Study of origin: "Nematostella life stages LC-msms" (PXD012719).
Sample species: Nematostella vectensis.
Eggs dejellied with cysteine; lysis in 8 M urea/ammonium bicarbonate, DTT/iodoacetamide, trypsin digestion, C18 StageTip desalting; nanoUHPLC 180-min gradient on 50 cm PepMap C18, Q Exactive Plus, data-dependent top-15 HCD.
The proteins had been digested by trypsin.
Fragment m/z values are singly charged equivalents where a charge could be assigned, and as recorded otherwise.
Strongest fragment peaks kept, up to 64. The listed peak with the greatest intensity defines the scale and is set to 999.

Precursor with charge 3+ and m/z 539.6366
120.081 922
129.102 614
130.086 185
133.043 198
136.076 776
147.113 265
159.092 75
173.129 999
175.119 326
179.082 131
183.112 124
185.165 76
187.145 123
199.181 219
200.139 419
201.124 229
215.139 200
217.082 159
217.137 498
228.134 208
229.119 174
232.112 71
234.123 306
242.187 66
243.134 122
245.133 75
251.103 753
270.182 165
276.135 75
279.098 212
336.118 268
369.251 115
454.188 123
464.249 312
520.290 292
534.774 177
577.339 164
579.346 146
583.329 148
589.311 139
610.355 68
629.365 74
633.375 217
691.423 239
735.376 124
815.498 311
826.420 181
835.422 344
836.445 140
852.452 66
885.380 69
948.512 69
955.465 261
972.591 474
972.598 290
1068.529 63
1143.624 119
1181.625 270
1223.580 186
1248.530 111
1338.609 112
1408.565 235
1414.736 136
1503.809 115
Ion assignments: imm. F (120.081); y1-H2O+ (129.102); y1-NH3+ (130.086); imm. C(cam) (133.043); y1+ (147.113); a2+ (173.129); b2-H2O+ (183.112); y3-NH3++ (200.139); b2+ (201.124); internal GAF (276.135); y11++ (579.346); y6+ (691.423); y9+ (972.598); y14+ (1503.809)
Ranked matches:
1) ISC(+57.02)VGQPAIGAFLRK (90%)
PTMs: carbamidomethylation on C3
Molecular formula: C72H121N21O19S
Share of listed intensity explained: 32%
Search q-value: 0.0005
Order not fixed by the main ion series: C3-V4, G5-Q6, P7-I9, G10-R14